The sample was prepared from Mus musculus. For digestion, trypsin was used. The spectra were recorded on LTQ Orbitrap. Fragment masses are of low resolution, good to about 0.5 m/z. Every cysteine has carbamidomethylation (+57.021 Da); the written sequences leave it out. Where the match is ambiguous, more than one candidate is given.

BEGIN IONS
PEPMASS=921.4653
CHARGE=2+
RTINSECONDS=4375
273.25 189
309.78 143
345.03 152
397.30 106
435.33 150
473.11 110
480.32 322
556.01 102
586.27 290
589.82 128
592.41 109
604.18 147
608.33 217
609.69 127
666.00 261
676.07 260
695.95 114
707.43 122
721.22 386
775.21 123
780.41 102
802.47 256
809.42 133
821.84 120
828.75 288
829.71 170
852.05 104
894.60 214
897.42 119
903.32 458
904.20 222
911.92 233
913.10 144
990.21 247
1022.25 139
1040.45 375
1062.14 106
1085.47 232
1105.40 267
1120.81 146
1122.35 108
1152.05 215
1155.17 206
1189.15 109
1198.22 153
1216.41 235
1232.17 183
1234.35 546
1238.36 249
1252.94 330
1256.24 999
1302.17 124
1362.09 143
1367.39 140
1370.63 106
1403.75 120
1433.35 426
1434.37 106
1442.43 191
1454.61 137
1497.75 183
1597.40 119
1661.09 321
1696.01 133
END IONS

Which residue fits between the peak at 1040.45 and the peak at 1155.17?
For a gap of 114.72, the match is aspartate (D), with residue mass 115.03.

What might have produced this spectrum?
  ALCQITDSTMLQAVER[+6.0201] [very strong, 99%]

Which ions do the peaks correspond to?
309.78 y2; 345.03 b3; 473.11 b4; 480.32 y4; 586.27 b5; 608.33 y5; 721.22 y6; 852.05 y7; 990.21 b9; 1040.45 y9; 1155.17 y10; 1216.41 b11-H2O; 1234.35 b11; 1238.36 y11-H2O; 1256.24 y11; 1433.35 b13; 1434.37 b13 iso1; 1497.75 y13

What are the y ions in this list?
y2, y4, y5, y6, y7, y9, y10, y11 and y13.